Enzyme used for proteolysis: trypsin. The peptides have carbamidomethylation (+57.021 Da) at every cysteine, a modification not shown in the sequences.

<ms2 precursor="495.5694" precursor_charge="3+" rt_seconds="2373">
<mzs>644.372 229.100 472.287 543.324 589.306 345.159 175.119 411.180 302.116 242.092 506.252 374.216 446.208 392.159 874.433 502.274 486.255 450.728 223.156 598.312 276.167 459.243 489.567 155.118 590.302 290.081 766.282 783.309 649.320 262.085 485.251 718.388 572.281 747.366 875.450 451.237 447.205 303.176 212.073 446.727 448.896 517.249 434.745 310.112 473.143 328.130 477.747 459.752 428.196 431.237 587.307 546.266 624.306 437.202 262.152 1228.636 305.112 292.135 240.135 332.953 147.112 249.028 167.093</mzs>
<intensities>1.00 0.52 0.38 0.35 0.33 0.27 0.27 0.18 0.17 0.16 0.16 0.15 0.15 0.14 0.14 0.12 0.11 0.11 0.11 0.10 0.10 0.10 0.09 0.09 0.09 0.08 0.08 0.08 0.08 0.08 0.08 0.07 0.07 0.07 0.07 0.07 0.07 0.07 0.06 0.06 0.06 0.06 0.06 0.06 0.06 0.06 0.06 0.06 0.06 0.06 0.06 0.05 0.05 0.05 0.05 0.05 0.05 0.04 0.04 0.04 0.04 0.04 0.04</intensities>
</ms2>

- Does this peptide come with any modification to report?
  The answer is no.

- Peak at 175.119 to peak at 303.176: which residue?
  The difference is 128.057, which corresponds to glutamine (Q), residue mass 128.059.

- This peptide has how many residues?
  Its length is 13 residues.

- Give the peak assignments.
  y1 +R 175.12
y2 +Q 303.18
y3 +A 374.22
y4 +Q 502.27
y5 +S 589.31
y8 +GDI 874.43
y9(2+) +H 506.25
y11(2+) +AL 598.31
b2 +CE 290.08
b7 783.31
b7(2+) 392.16
y4-NH3 485.25
y5-NH3 572.28
a2 262.09
prec-H2O(3+) 489.57
int(HGD) 310.11

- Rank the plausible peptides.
  * CEALHGDISQAQR	99%